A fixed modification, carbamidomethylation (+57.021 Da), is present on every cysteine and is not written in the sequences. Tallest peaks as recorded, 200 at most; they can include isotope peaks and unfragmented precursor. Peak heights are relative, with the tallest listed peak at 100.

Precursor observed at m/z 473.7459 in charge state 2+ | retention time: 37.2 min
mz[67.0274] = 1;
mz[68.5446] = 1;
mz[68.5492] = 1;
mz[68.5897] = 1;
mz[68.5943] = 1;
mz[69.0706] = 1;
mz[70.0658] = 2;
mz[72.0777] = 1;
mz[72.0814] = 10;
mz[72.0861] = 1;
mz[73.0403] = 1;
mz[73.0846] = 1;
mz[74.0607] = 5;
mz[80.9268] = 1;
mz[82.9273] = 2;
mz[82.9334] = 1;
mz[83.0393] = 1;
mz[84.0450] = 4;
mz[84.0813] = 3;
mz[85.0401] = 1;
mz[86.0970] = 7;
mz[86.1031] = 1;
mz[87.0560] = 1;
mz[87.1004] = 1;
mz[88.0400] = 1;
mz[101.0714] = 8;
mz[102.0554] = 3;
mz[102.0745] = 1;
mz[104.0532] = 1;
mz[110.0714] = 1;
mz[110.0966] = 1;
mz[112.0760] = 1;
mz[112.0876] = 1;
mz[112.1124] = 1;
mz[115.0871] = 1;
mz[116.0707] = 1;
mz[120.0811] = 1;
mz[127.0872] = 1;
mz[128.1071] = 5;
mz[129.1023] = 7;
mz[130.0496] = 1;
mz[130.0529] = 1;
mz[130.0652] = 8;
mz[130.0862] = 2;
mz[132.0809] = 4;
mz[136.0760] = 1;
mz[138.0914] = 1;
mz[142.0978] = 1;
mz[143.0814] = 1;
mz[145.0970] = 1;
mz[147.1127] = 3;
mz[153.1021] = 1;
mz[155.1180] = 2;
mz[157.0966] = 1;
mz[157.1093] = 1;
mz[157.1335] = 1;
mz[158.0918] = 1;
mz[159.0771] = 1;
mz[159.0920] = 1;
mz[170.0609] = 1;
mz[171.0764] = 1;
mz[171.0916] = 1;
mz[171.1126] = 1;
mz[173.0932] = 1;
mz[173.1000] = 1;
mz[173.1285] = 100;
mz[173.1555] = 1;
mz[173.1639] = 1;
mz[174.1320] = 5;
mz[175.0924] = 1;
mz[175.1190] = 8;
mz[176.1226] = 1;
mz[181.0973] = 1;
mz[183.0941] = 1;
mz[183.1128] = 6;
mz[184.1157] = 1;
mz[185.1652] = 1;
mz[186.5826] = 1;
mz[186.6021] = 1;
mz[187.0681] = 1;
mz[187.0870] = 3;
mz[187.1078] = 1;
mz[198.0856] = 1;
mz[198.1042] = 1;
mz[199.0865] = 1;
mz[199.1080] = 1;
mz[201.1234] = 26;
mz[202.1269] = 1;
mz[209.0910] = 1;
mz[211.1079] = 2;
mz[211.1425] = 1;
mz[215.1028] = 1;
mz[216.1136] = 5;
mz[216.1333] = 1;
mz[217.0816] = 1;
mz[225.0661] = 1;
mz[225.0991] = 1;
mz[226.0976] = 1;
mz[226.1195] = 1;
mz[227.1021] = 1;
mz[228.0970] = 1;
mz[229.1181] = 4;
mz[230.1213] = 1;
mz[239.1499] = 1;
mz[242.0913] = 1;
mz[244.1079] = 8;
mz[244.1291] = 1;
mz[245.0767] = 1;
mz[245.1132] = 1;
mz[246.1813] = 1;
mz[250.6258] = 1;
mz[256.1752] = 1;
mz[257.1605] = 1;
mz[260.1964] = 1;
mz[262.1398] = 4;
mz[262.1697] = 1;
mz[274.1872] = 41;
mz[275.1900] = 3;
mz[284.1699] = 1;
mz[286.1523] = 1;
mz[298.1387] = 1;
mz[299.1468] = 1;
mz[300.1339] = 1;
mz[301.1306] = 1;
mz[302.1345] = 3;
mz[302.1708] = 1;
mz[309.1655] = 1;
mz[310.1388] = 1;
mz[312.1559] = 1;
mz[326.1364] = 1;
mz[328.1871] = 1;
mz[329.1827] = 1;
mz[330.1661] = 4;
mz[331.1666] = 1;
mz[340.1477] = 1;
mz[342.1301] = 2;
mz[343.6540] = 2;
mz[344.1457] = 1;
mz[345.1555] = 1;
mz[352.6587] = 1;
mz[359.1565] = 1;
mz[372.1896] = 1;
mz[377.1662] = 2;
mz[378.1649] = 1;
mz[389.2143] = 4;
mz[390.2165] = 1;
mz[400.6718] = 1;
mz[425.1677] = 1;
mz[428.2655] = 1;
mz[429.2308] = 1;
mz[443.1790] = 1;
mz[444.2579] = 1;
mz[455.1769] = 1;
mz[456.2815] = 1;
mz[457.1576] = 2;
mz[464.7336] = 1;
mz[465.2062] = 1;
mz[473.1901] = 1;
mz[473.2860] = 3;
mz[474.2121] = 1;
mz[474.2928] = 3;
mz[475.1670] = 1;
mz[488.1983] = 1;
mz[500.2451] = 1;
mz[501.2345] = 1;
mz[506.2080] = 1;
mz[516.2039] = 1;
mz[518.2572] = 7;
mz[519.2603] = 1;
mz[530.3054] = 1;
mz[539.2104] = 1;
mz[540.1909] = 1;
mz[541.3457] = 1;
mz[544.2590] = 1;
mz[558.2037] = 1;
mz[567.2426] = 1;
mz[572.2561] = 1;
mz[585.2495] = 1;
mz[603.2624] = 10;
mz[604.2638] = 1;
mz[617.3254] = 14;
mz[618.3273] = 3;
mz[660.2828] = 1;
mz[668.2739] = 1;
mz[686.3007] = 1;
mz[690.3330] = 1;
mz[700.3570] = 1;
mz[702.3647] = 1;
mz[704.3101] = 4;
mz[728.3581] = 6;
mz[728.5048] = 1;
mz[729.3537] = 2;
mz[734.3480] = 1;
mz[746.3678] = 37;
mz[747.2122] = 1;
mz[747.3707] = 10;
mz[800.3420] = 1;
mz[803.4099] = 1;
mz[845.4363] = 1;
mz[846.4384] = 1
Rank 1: TVEVEDVR - almost certain, 99%
Theoretical neutral mass: 945.4767 Da
Precursor mass error: +0.6 ppm
Share of listed intensity explained: 67%
Bonds covered: 7 of 7
Protein: Multifunctional fusion protein (secD, D8DT26)
Species: Segatella baroniae
Order taken from the database: none
Assignments: 72.0814 [imm(V)], 73.0846 [imm(V) isotope], 74.0607 [a1], 84.0450 [imm(E-H2O)], 88.0400 [imm(D)], 102.0554 [imm(E)], 112.0876 [imm(R-NH3)], 157.1093 [y1-H2O], 158.0918 [y1-NH3], 173.1285 [a2], 174.1320 [a2 isotope], 175.1190 [y1], 176.1226 [y1 isotope], 183.1128 [b2-H2O], 184.1157 [b2-H2O isotope], 187.1078 [internal-DV-CO], 201.1234 [b2], 202.1269 [b2 isotope], 211.1079 [internal-VE-H2O], 215.1028 [internal-DV], 217.0816 [internal-ED-CO], 229.1181 [internal-VE], 230.1213 [internal-VE isotope], 245.0767 [internal-ED], 250.6258 [y4-H2O++], 256.1752 [y2-H2O], 257.1605 [y2-NH3], 274.1872 [y2], 275.1900 [y2 isotope], 302.1708 [a3], 309.1655 [y5++], 312.1559 [b3-H2O], 326.1364 [internal-VED-H2O], 328.1871 [internal-VEV], 330.1661 [b3], 331.1666 [b3 isotope], 344.1457 [internal-VED], 372.1896 [y3-NH3], 389.2143 [y3], 390.2165 [y3 isotope], 429.2308 [b4], 473.1901 [internal-EVED], 500.2451 [y4-H2O], 501.2345 [y4-NH3], 518.2572 [y4], 519.2603 [y4 isotope], 617.3254 [y5], 618.3273 [y5 isotope], 728.3581 [y6-H2O], 746.3678 [y6], 747.3707 [y6 isotope], 845.4363 [y7], 846.4384 [y7 isotope]
Probable second peptide in the scan: GWTPEDDK, 2+, precursor 474.21. Ions: 147.1127 [y1], 244.1079 [b2], 262.1398 [y2], 345.1555 [b3], 377.1662 [y3], 506.2080 [y4], 603.2624 [y5], 704.3101 [y6]

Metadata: In terms of species, the sample is from Segatella baroniae B14. Conditions of this sample: strain: B14; material: cells; medium: M2-B. Proteins were cut into peptides with trypsin. The instrument was Q Exactive HF, and the fragmentation method was HCD.